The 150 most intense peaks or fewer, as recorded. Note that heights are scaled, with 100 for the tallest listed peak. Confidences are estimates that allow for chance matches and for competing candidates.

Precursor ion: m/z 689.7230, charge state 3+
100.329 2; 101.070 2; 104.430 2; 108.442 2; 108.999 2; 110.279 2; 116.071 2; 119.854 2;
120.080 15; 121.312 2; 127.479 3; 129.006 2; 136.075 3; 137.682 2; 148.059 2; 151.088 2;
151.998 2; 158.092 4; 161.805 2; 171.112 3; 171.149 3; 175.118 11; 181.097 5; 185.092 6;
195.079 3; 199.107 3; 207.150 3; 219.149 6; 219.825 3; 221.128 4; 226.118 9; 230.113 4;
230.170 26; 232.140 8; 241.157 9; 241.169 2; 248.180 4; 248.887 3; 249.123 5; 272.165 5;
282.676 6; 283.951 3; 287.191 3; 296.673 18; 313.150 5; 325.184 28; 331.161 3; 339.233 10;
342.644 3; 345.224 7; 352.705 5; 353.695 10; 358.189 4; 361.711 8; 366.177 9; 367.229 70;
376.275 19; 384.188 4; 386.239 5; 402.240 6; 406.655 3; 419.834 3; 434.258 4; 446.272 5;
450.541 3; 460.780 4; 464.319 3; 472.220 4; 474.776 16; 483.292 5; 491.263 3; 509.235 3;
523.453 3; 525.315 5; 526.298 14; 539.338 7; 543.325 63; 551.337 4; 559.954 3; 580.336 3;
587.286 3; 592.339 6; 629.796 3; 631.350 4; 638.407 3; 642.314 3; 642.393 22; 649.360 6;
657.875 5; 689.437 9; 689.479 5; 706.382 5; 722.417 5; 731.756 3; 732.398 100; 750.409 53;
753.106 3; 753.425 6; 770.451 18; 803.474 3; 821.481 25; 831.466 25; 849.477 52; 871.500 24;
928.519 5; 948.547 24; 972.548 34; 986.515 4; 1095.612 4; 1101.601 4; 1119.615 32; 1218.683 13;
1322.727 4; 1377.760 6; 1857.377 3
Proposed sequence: (tmt)-HPQGTVVFTTQVPTLGR
Confidence: secure
Lower-ranked matches: none found
Chemical formula: C90[13C]4H152N25[15N]O26
Calculated monoisotopic mass: 2066.1476 Da
Cleavages seen: 15 of 16
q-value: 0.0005
From protein: Laminin subunit alpha-5 (Lama5, Q61001)
Organism: Mus musculus
Fragment assignments:
732.398  b5-H2O
367.229  b1
543.325  y5
750.409  b5
849.477  b6
972.548  y9
1119.615  y10
325.184  b4++
230.170  cleaved tag
831.466  b6-H2O
821.481  a6
948.547  b7
871.500  y8
642.393  y6
770.451  y7
296.673  b3++
474.776  b7++
120.080  immonium F
526.298  y5-NH3
1218.683  y11
175.118  y1
339.233  a1
226.118  PQ internal
232.140  y2
345.224  y3
753.425  y7-NH3
592.339  b3
649.360  b4
722.417  a5
313.150  TTQ-H2O internal
446.272  y4
181.097  PT-H2O internal
525.315  y5-H2O
249.123  FT internal
272.165  y5++
1101.601  y10-H2O
1095.612  b8
384.188  PQGT internal
230.113  TQ internal
631.350  b4-H2O
221.128  FT-CO internal
158.092  y1-NH3
331.161  TTQ internal
171.112  LG internal
199.107  PT internal
101.070  immonium Q

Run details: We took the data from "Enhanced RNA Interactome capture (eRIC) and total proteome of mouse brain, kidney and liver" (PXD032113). Sample organism: Mus musculus. Sample details: strain: C57BL/6J; genotype: wild type. The proteins underwent trypsin digestion. MS/MS acquired on Orbitrap Fusion Lumos.